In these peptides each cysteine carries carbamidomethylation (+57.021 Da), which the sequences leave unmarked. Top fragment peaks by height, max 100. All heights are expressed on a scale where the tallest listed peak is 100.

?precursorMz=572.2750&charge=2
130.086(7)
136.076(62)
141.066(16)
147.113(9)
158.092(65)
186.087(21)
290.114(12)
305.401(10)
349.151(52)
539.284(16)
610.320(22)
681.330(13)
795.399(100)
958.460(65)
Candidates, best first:
- NAYGQASSFAK 99%
Elemental formula: C50H74N14O17
Theoretical neutral mass: 1142.5356 Da
Error: -0.2 ppm
Share of listed intensity explained: 89%
Bond coverage: 5 of 10
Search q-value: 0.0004
Fragment ions: 795.399 = y8, 958.460 = y9, 158.092 = a2, 136.076 = imm. Y, 349.151 = b3, 610.320 = y6, 186.087 = b2, 539.284 = y5, 147.113 = y1, 130.086 = y1-17

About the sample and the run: Sample organism: Mus musculus. The sample: material: soleus muscle fiber sarcoplasm, laser-microdissected; extract: tryptic digest. Peptides were produced with trypsin as the protease. The experiment used Q Exactive as its mass spectrometer.